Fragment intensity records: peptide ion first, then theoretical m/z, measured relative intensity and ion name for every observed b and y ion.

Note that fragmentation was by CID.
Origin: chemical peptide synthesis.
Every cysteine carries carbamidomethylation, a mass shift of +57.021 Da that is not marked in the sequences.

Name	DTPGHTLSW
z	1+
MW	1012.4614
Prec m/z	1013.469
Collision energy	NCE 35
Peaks
506.261 = 80 y4
508.215 = 60 b5
609.263 = 80 b6
643.320 = 60 y5
700.341 = 40 y6
722.347 = 190 b7
797.394 = 999 y7
809.379 = 250 b8
898.442 = 360 y8

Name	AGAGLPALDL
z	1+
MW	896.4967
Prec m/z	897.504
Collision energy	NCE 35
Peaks
360.213 = 20 y3
370.208 = 30 b5
467.261 = 20 b6
528.303 = 999 y5
538.298 = 120 b7
641.387 = 30 y6
651.382 = 350 b8
698.408 = 40 y7
766.409 = 260 b9
769.445 = 40 y8

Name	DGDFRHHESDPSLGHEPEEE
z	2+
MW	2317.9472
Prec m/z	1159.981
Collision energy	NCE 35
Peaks
503.198 = 70 y4
591.252 = 20 b5
632.241 = 10 y5
728.311 = 20 b6
769.300 = 30 y6
826.321 = 50 y7
844.364 = 30 b15^2
865.370 = 30 b7
908.885 = 340 b16^2
939.405 = 20 y8
942.909 = 30 y16^2
994.413 = 60 b8
1016.443 = 370 y17^2
1021.933 = 50 b18^2
1073.957 = 20 y18^2
1081.445 = 130 b9
1086.454 = 90 b19^2
1102.467 = 310 y19^2
1123.490 = 999 y10
1196.472 = 949 b10
1238.517 = 20 y11
1325.549 = 40 y12
1454.592 = 20 y13
1493.640 = 50 b13
1550.662 = 20 b14
1591.651 = 30 y14
1687.721 = 40 b15
1728.710 = 20 y15
1816.763 = 60 b16

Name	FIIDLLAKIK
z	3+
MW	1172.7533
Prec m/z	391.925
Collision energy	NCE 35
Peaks
260.197 = 10 y2
261.160 = 140 b2
343.252 = 80 y6^2
400.766 = 40 y7^2
457.789 = 999 b8^2
459.329 = 70 y4
489.271 = 20 b4
513.850 = 80 y9^2
514.331 = 60 b9^2
572.413 = 20 y5
602.355 = 20 b5
685.497 = 20 y6

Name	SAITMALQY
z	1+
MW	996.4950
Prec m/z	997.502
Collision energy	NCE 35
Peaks
310.140 = 30 y2
373.208 = 40 b4
423.224 = 40 y3
494.261 = 90 y4
504.249 = 60 b5
575.286 = 509 b6
625.301 = 80 y5
688.370 = 879 b7
726.349 = 120 y6
816.428 = 999 b8
839.433 = 50 y7

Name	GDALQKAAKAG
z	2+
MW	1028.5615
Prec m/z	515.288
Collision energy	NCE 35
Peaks
173.056 = 10 b2
244.093 = 120 b3
275.171 = 60 y3
337.203 = 20 y7^2
342.687 = 20 b7^2
346.208 = 60 y4
357.177 = 120 b4
378.206 = 10 b8^2
393.745 = 110 y8^2
417.246 = 100 y5
429.264 = 999 y9^2
442.253 = 80 b9^2
477.772 = 699 b10^2
485.235 = 110 b5
486.777 = 80 y10^2
545.341 = 170 y6
613.330 = 30 b6
673.399 = 170 y7
684.367 = 80 b7
755.405 = 330 b8
786.483 = 50 y8
857.520 = 20 y9
883.500 = 70 b9

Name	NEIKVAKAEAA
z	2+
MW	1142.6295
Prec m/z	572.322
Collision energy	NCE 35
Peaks
244.093 = 420 b2
245.137 = 50 y5^2
290.135 = 20 y3
357.177 = 649 b3
361.172 = 50 y4
392.240 = 20 b7^2
394.237 = 90 y8^2
427.758 = 60 b8^2
450.779 = 639 y9^2
485.272 = 50 b4
489.267 = 230 y5
492.280 = 220 b9^2
515.301 = 60 y10^2
527.798 = 170 b10^2
560.304 = 350 y6
584.340 = 180 b5
655.377 = 270 b6
659.372 = 759 y7
783.472 = 140 b7
787.467 = 999 y8
854.509 = 140 b8
900.551 = 430 y9
983.552 = 80 b9

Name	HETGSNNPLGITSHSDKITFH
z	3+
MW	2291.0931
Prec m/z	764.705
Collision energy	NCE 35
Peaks
267.109 = 130 b2
303.145 = 30 y2
368.156 = 20 b3
370.652 = 20 b7^2
404.193 = 50 y3
419.178 = 30 b8^2
475.720 = 40 b9^2
492.749 = 20 y8^2
504.231 = 30 b10^2
517.277 = 30 y4
536.265 = 20 y9^2
560.773 = 20 b11^2
586.788 = 60 y10^2
611.297 = 10 b12^2
626.253 = 20 b6
643.330 = 20 y11^2
645.372 = 90 y5
654.813 = 20 b13^2
671.841 = 110 y12^2
723.342 = 40 b14^2
740.296 = 110 b7
776.910 = 70 y14^2
824.372 = 110 b16^2
833.931 = 40 y15^2
847.431 = 70 y7
888.419 = 50 b17^2
890.952 = 30 y16^2
934.469 = 40 y17^2
944.961 = 100 b18^2
950.433 = 50 b9
962.979 = 250 y18^2
984.490 = 60 y8
995.485 = 140 b19^2
1007.454 = 70 b10
1013.503 = 999 y19^2
1069.019 = 539 b20^2
1071.522 = 60 y9
1078.024 = 280 y20^2
1120.538 = 40 b11
1172.569 = 70 y10
1221.586 = 10 b12
1285.654 = 10 y11
1308.618 = 20 b13
1342.675 = 40 y12

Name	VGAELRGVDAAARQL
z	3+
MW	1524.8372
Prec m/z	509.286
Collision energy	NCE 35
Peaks
157.097 = 54 b2
228.134 = 43 b3
244.153 = 11 y4^2
260.160 = 21 y2
279.672 = 54 y5^2
313.685 = 32 b6^2
315.190 = 64 y6^2
342.195 = 43 b7^2
357.177 = 64 b4
372.704 = 54 y7^2
391.730 = 247 b8^2
416.262 = 129 y3
422.238 = 32 y8^2
449.243 = 333 b9^2
450.749 = 54 y9^2
470.261 = 75 b5
484.762 = 236 b10^2
487.299 = 763 y4
520.280 = 172 b11^2
528.799 = 107 y10^2
555.799 = 75 b12^2
558.336 = 451 y5
585.341 = 301 y11^2
626.362 = 75 b6
629.373 = 247 y6
633.849 = 118 b13^2
649.862 = 376 y12^2
683.383 = 75 b7
685.381 = 634 y13^2
697.879 = 333 b14^2
713.892 = 999 y14^2
744.400 = 344 y7
782.452 = 118 b8
897.479 = 54 b9
900.490 = 21 y9
968.516 = 32 b10

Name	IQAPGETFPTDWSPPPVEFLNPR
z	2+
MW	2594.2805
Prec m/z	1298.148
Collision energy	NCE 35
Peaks
499.299 = 20 y4
596.304 = 10 b6
646.367 = 70 y5
697.352 = 20 b7
775.410 = 50 y6
827.915 = 40 y14^2
844.420 = 80 b8
949.975 = 20 y16^2
971.531 = 40 y8
1042.520 = 20 b10
1068.584 = 100 y9
1093.531 = 10 y19^2
1142.058 = 749 y20^2
1157.547 = 70 b11
1165.636 = 999 y10
1177.576 = 390 y21^2
1241.605 = 10 y22^2
1252.668 = 240 y11
1343.627 = 50 b12
1430.659 = 280 b13
1438.748 = 210 y12
1527.711 = 20 b14
1553.775 = 30 y13
1751.875 = 340 y15
1820.885 = 20 b17
1898.944 = 40 y16
1949.928 = 20 b18